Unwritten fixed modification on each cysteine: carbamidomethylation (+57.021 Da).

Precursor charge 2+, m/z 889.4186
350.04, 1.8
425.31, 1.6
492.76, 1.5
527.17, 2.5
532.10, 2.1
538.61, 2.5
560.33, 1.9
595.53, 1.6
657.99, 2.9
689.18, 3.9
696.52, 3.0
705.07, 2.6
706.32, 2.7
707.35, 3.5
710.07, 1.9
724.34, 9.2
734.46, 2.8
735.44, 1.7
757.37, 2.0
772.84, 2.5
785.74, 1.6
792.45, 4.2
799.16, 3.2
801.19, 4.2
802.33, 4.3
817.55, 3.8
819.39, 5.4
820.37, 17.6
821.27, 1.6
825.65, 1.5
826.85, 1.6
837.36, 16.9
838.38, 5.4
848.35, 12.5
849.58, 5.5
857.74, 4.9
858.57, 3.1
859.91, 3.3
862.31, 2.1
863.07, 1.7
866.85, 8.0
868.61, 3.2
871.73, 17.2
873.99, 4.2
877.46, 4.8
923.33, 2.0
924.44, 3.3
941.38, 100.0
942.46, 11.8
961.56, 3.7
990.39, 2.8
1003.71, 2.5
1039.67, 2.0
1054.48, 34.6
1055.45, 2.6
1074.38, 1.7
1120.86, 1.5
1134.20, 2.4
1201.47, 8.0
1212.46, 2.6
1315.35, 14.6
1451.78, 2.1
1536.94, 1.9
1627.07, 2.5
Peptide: YADINFLPSNSM[Oxidation]FSR
Conf.: secure
Formula: C79H116N20O25S; Monoisotopic mass: 1776.8141 Da; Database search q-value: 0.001; Protein: Cytoskeleton-associated protein CAP5.5, putative (Tb04.1D20.740, Q57XZ9); Protein positions: 213-227; Organism: Trypanosoma brucei
Fragment annotation: 706.32 -> b(6)-H2O, 707.35 -> b(6)-NH3, 724.34 -> b(6), 757.37 -> y(6), 819.39 -> b(7)-H2O, 820.37 -> b(7)-NH3, 821.27 -> b(7)-NH3 isotope, 837.36 -> b(7), 838.38 -> b(7) isotope, 923.33 -> y(8)-H2O, 924.44 -> y(8)-NH3, 941.38 -> y(8), 942.46 -> y(8) isotope, 1054.48 -> y(9), 1055.45 -> y(9) isotope, 1201.47 -> y(10)

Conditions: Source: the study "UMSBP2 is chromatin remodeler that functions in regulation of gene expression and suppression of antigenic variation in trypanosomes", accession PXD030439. This one is from Trypanosoma brucei. The study examines whether the Trypanosoma brucei zinc-finger protein UMSBP2 acts as a chromatin remodeler. Proteins binding UMSBP2 were captured from cell lysate on an affinity column carrying UMSBP2, eluted with high salt, separated by SDS-PAGE, and gel bands were identified by LC-MS/MS. Sample conditions: material: cell lysate; treatment: affinity pull-down with TbUMSBP2 bait; extract: high-salt eluate, SDS-PAGE gel band, tryptic digest. Protein cleavage by trypsin. Instrument: LTQ Orbitrap, CID. Fragments were measured at unit resolution, so match them within 0.5 m/z.